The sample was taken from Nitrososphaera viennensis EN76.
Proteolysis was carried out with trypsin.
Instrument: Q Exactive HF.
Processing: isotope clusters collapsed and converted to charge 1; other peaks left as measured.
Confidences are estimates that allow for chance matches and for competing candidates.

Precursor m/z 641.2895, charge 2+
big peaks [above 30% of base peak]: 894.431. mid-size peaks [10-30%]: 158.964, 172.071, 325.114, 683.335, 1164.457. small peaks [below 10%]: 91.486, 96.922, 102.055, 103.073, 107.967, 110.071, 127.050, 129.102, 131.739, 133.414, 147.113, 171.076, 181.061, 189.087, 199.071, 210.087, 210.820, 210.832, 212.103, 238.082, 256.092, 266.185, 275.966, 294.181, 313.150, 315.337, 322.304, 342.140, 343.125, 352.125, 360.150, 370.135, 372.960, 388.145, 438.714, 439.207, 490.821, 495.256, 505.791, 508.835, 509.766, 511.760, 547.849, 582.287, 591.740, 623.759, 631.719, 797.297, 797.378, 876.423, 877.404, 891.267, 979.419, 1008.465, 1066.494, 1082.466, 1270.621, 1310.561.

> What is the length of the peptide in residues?
Its length is 12 residues.

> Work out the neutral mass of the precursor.
Result 1280.564 Da; calc: (m/z − 1.00728) × 2.

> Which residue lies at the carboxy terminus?
K (lysine).

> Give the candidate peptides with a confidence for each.
1) ESGNPNTSNSFK - almost certain, 99%

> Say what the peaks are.
147.11	y1
294.18	y2
495.26	y4
582.29	y5
683.34	y6
797.38	y7
894.43	y8
1008.47	y9
388.15	b4
129.10	y1-H2O
876.42	y8-H2O
877.40	y8-NH3
438.71	y8-H2O++
439.21	y8-NH3++
199.07	b2-H2O
256.09	b3-H2O
370.14	b4-H2O
102.06	a1
189.09	a2
360.15	a4
172.07	internal-GN
212.10	internal-NP
313.15	internal-PNT

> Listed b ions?
b4.

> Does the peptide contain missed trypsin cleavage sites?
None were missed.